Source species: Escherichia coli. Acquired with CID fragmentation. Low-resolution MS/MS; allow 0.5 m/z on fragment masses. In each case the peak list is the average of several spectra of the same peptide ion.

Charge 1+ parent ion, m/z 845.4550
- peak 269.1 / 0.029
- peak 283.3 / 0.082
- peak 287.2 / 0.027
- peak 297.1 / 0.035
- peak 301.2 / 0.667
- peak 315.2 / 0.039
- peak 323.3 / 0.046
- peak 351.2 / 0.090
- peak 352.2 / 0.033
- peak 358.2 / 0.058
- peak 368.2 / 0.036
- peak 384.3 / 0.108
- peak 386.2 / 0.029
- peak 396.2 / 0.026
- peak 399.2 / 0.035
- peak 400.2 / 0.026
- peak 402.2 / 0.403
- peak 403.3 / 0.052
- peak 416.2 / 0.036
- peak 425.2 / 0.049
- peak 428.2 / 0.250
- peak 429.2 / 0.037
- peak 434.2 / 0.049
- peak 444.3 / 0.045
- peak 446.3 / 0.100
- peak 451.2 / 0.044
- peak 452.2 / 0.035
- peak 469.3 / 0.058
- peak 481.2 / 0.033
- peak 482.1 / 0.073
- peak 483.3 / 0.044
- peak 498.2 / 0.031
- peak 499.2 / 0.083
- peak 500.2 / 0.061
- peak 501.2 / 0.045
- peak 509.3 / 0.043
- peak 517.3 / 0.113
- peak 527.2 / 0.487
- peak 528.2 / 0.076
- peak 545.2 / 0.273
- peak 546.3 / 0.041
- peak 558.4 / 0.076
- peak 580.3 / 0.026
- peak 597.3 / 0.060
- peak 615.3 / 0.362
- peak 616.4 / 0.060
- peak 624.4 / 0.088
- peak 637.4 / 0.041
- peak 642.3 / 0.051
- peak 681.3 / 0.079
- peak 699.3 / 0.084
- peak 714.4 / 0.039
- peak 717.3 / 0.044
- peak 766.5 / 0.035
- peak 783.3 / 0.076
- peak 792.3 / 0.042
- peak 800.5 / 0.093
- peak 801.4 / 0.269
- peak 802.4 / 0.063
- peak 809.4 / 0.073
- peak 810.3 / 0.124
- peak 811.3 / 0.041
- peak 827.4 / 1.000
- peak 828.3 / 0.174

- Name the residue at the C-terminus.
  Lysine, i.e. K.

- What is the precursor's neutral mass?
  844.448 Da, the result of (m/z minus 1.00728) times 1.

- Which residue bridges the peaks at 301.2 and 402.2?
  The interval measures 101.0 and matches threonine (T), residue mass 101.0.

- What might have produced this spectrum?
  MVGGVTPGK, probability 99%

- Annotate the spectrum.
    301.2 y3
  402.2 y4
  403.3 y4 isotope
  517.3 a6
  527.2 b6-H2O
  528.2 b6-H2O isotope
  545.2 b6
  546.3 b6 isotope
  615.3 y7
  616.4 y7 isotope
  624.4 b7-H2O
  699.3 b8
  827.4 p-H2O

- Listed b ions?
  b6 and b8.